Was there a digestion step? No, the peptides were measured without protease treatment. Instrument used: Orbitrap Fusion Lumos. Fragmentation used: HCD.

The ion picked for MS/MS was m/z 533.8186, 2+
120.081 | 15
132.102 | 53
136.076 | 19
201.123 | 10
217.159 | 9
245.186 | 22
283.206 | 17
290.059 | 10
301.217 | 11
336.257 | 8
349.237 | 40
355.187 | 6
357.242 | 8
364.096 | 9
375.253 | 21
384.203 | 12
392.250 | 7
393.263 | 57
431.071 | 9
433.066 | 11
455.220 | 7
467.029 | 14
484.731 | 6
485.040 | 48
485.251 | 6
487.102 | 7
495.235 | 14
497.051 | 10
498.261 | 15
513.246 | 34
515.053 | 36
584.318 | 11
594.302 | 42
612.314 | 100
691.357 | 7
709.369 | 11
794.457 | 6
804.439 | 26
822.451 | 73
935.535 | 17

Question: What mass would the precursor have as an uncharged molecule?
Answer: 1065.623 Da; that is (m/z − 1.00728) times 2.

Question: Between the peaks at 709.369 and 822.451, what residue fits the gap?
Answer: The interval measures 113.082 and matches leucine or isoleucine (L/I), residue mass 113.084.

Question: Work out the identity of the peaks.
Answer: {"132.102": "y1 +L", "245.186": "y2 +L", "513.246": "b4", "612.314": "b5 +V", "709.369": "b6 +P", "355.187": "b6^2", "822.451": "b7 +L", "935.535": "b8 +L", "495.235": "b4-H2O", "594.302": "b5-H2O", "691.357": "b6-H2O", "804.439": "b7-H2O", "201.123": "a2", "485.251": "a4", "584.318": "a5", "794.457": "a7", "384.203": "VFH internal", "120.081": "imm F"}

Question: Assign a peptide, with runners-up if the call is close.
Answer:
1. EVFHVPLLL	very high

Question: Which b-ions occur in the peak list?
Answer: b4, b5, b6, b7 and b8.

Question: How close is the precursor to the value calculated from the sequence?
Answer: Calculation gives m/z 533.8184, hence an error of +0.4 ppm.

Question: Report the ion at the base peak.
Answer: The peak at m/z 612.314 is assigned to b5, which represents the first 5 residues (EVFHV), charge 1+.

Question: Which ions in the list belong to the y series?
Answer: y1 and y2.